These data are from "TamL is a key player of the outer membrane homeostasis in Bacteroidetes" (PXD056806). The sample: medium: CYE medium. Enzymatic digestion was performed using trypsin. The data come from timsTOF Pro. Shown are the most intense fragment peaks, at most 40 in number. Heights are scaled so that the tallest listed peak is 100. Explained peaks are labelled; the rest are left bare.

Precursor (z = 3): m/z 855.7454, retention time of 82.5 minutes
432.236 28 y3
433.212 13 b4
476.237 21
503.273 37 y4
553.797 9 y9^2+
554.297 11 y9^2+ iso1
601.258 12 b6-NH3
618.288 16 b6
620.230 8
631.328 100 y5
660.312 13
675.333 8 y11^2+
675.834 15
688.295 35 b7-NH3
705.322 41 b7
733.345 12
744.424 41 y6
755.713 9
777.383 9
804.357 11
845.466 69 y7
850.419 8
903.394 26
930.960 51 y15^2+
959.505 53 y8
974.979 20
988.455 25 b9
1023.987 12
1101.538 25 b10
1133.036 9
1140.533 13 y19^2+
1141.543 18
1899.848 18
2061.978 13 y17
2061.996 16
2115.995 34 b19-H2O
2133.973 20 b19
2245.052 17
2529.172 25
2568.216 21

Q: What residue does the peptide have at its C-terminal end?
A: Arginine, i.e. R.

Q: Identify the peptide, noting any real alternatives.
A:
#1 DGIFANSPWIDENFNTIQAWAR (prob. 0.99)

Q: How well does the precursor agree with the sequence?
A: That is an error of +2.3 ppm, since the calculated m/z is 855.7434.

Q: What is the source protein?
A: Transporter (SAMN05444388_102590, A0A1M5JLB0), residues 77 to 98 (shared; other genes: 1).